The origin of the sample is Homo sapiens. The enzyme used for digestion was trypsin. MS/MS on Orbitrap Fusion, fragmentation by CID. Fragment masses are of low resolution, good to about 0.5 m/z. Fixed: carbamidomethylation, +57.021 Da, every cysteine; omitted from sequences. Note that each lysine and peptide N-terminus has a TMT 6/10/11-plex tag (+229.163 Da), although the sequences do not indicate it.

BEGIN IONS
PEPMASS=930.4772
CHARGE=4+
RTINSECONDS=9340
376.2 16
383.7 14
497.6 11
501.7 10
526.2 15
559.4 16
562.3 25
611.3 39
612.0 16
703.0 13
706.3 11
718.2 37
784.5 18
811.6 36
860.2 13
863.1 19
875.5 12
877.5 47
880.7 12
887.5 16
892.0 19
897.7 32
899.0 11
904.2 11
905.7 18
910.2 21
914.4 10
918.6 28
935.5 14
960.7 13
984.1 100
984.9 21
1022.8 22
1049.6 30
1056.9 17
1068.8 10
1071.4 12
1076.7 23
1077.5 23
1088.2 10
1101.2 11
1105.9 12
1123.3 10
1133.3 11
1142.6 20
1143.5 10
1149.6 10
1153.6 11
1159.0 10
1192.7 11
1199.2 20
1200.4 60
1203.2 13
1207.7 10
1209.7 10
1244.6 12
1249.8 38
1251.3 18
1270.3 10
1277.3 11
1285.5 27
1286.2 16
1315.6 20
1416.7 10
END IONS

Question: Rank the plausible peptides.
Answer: DGIHNVEGVAVDWMGDNLYWTDDGPKK, 99%

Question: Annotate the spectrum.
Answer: 376.2 = y1; 887.5 = y4; 559.4 = y6(2+); 703.0 = y8(2+); 784.5 = y9(2+); 984.1 = y13(2+); 1049.6 = y14(2+); 1142.6 = y15(2+); 1200.4 = y16(2+); 1249.8 = y17(2+); 1285.5 = y18(2+); 383.7 = b5(2+); 526.2 = b8(2+); 611.3 = b10(2+); 811.6 = b13(2+); 905.7 = b15(2+); 1076.7 = b18(2+); 1251.3 = b20(2+); 1416.7 = b23(2+)